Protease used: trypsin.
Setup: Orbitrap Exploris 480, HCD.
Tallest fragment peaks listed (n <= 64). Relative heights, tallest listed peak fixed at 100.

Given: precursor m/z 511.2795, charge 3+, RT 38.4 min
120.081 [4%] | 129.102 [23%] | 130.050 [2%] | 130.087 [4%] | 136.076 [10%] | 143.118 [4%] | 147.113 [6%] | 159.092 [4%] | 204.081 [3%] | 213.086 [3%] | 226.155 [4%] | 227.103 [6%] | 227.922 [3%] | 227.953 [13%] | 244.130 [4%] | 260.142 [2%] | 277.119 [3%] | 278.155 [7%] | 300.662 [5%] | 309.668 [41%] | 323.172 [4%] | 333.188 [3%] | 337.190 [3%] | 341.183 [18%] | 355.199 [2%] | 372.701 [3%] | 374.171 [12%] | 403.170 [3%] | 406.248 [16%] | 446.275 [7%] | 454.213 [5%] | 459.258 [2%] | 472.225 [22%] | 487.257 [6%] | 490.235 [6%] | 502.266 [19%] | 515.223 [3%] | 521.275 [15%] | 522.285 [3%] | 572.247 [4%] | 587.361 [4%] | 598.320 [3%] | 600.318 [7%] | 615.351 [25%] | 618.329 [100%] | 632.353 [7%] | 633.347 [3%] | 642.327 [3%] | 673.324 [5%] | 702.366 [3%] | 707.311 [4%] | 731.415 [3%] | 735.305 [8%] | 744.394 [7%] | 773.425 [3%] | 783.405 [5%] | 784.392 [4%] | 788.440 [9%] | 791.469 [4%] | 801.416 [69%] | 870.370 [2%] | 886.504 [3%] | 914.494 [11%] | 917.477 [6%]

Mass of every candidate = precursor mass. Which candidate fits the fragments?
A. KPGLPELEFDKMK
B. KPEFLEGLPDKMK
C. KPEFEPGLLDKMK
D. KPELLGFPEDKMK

Option: B; peptide: KPEFLEGLPDKMK. A count of matched b and y ions gives 6 for A, 18 for B, 8 for C and 7 for D.

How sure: very strong, 99%
Peak identities:
120.08	F immonium
129.10	y1-H2O
130.09	y1-NH3
147.11	y1
213.09	int(PD)
226.16	b2
227.10	int(PE)
244.13	int(DK)
260.14	y2-H2O
277.12	int(EF)
278.16	y2
300.66	y5-H2O^2+
309.67	y5^2+
337.19	b3-H2O
341.18	int(PDK)
355.20	b3
372.70	b6^2+
374.17	int(PEF)
406.25	y3
472.23	int(PDKM)
487.26	int(PEFL)
502.27	b4
521.28	y4
598.32	b5-NH3
600.32	y5-H2O
615.35	b5
618.33	y5
673.32	int(PEFLEG)
702.37	y12^2+
731.42	y6
744.39	b6
773.43	a7
783.41	b7-H2O
784.39	b7-NH3
788.44	y7
801.42	b7
886.50	a8
914.49	b8
917.48	y8